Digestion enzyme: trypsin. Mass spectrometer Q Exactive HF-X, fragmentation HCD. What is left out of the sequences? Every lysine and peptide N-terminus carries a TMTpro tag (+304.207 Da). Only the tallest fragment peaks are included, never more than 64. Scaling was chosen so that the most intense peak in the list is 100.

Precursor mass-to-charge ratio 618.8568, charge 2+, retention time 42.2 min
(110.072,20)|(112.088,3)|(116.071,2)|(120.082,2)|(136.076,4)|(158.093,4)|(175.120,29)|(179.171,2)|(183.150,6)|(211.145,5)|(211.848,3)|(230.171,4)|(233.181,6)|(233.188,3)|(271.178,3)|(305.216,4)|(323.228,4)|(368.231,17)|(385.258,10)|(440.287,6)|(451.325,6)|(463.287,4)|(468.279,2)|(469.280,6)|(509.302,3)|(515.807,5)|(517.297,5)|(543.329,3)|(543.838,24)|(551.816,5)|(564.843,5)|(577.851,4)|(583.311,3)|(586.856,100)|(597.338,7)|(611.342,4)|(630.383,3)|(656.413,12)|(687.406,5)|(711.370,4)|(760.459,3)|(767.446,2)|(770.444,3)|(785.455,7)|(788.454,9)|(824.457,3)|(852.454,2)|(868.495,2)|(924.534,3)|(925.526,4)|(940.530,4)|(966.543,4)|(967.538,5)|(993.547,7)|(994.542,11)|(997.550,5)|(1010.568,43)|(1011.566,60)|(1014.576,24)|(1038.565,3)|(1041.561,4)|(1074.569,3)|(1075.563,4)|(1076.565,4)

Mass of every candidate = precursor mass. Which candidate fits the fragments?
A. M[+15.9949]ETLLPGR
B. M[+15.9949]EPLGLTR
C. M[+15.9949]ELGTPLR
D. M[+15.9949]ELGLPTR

Candidate C: M[+15.9949]ELGTPLR. Matched b and y ions stand at 3 for A, 3 for B, 6 for C and 4 for D.

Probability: 99%
Fragment ions: R-NH3 immonium = 112.088, y1-NH3 = 158.093, y1 = 175.120, y2-NH3 = 271.178, intact tag = 305.216, y3-NH3 = 368.231, y3 = 385.258, y4-NH3 = 469.280, b2-CH4SO = 517.297, y5 = 543.329, parent-CH4SO++ = 586.856, b3-CH4SO = 630.383, y6 = 656.413, b4-CH4SO = 687.406, y7-H2O = 767.446, y7 = 785.455, b5-CH4SO = 788.454, a5 = 824.457, b5 = 852.454